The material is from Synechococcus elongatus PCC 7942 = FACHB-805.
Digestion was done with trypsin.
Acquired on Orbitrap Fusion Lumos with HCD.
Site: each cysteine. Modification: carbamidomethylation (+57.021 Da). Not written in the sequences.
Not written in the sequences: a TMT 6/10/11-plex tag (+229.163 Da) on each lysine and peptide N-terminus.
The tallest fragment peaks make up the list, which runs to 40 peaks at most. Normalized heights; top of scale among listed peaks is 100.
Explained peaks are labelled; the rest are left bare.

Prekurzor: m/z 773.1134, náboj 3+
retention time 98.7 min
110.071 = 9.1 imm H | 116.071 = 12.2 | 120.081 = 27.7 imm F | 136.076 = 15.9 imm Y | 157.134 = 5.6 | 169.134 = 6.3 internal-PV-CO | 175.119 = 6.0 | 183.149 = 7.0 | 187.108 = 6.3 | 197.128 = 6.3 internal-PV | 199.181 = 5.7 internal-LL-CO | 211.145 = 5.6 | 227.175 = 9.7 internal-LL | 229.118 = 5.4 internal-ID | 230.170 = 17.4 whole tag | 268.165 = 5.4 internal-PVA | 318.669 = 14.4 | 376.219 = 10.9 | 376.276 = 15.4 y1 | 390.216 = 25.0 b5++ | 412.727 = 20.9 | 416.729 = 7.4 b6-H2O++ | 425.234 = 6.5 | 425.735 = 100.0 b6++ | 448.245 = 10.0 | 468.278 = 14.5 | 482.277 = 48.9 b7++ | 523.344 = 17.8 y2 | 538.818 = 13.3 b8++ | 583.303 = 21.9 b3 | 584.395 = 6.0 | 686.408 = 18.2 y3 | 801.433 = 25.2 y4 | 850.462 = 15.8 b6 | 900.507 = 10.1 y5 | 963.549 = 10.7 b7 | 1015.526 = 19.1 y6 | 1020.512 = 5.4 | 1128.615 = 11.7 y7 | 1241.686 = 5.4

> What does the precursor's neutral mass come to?
Taking the proton mass 1.00728 off the m/z and then multiplying by 3 gives 2316.318 Da.

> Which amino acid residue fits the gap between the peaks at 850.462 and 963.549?
Peak-to-peak difference 113.087; matches leucine or isoleucine (L/I), residue mass 113.084.

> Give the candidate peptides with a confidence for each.
DHTPVALLLIDVDYFK
Assignment confidence: 99%

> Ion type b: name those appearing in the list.
b3, b5, b6, b7 and b8.

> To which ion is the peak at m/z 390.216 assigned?
The peak at m/z 390.216 is b5++: the first 5 residues (DHTPV), charge 2+.

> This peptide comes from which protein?
Diguanylate cyclase with GAF sensor (Synpcc7942_2534, Q31K55), residues 280 to 295; number of other genes with the same peptide: 1.